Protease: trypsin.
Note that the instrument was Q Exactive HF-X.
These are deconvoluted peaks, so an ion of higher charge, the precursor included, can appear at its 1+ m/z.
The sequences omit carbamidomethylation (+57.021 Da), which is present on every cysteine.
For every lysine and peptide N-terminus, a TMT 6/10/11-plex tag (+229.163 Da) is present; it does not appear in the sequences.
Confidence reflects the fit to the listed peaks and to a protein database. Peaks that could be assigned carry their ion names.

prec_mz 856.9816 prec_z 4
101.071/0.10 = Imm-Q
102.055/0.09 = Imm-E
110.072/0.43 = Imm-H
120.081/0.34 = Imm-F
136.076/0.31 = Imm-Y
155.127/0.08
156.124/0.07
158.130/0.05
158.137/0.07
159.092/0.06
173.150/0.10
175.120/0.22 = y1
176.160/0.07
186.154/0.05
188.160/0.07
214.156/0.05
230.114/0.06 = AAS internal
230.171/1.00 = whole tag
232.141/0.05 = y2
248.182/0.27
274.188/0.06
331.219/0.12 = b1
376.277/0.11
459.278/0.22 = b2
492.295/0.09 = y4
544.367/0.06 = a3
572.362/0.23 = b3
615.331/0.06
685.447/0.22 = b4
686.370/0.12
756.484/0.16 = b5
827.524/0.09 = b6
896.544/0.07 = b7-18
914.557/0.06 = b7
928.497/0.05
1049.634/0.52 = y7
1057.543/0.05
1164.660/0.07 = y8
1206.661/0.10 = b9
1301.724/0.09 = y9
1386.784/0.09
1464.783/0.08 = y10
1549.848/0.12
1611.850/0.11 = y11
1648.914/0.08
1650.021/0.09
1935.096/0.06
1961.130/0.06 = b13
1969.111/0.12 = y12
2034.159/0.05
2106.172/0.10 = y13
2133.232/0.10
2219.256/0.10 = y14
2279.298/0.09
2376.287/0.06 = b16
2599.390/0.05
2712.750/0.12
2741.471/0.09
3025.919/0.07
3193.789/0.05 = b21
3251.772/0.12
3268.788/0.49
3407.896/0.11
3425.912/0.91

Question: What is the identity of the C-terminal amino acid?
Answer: Arginine (R).

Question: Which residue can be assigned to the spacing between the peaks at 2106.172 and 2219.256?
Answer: The separation is 113.084, consistent with leucine or isoleucine (L/I) at residue mass 113.084.

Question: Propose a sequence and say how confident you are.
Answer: TQILAASYELHKFYHDAKEIFGR [confident, 99%]

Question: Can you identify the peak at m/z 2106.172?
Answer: Peak m/z 2106.172 -> y13: the last 13 residues (HKFYHDAKEIFGR), charge 1+.

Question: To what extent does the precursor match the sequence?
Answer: Error +1.8 ppm vs. calculated m/z 856.9801.